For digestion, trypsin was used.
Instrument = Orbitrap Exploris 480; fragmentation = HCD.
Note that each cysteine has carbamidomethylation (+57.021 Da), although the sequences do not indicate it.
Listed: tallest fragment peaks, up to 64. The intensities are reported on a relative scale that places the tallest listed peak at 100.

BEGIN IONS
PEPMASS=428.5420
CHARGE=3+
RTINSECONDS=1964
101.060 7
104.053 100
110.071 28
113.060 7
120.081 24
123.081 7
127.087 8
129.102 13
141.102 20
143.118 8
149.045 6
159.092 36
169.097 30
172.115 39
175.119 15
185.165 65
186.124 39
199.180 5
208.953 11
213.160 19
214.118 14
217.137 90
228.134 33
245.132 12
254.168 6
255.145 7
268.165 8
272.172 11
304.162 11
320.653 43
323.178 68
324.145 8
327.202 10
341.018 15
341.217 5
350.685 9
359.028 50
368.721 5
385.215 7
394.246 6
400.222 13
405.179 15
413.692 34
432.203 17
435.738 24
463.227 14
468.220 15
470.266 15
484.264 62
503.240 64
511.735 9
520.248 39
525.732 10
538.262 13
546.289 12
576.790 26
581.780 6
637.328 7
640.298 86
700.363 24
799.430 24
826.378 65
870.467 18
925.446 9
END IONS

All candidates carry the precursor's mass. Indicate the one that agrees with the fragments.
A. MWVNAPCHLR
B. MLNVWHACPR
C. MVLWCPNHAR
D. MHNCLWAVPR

B
Matched b and y ions: 2 for A, 13 for B, 2 for C and 4 for D.

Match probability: 99%
Fragment matches: 104.053 M immonium, 110.071 H immonium, 159.092 W immonium, 175.119 y1, 186.124 int. NV-CO, 214.118 int. NV, 217.137 a2, 228.134 int. LN, 245.132 b2, 255.145 y2-NH3, 272.172 y2, 320.653 y5++, 324.145 int. WH, 327.202 int. LNV, 405.179 y6-NH3++, 413.692 y6++, 432.203 y3, 463.227 y7++, 503.240 y4, 511.735 y8-NH3++, 520.248 y8++, 576.790 y9++, 640.298 y5, 826.378 y6, 925.446 y7